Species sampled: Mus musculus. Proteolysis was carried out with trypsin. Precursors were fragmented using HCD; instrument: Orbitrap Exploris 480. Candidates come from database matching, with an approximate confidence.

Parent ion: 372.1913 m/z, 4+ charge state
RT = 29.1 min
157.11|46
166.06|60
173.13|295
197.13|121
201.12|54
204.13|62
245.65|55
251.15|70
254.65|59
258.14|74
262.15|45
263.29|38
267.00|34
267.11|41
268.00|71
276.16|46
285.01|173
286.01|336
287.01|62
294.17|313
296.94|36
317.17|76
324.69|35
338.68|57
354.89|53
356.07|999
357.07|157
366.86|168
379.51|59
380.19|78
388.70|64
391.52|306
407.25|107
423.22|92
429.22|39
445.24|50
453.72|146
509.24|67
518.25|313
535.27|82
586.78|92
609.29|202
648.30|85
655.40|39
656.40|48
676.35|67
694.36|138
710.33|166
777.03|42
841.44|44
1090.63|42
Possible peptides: {"SLLHEGSESTNRR": 0.90}
PTMs: none | Formula: C59H100N22O23 | Monoisotopic mass: 1484.7332 Da | Error: +2.0 ppm | Cleavages seen: 5 of 12 | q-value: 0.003 | Protein: Phosphatidylinositol 3,4,5-trisphosphate 5-phosphatase 1 (Inpp5d, Q9ES52) | Organism: Mus musculus | Residues the ladder does not order: S1-L2, G6-E8, S9-R13
Labelled peaks:
317.17 → y5 2+
453.72 → y8 2+ +GSE
518.25 → y9 2+ +E
586.78 → y10 2+ +H
391.52 → y10 3+
429.22 → y11 3+ +L
201.12 → b2 +SL
157.11 → y1-H2O
509.24 → y9-H2O 2+
173.13 → a2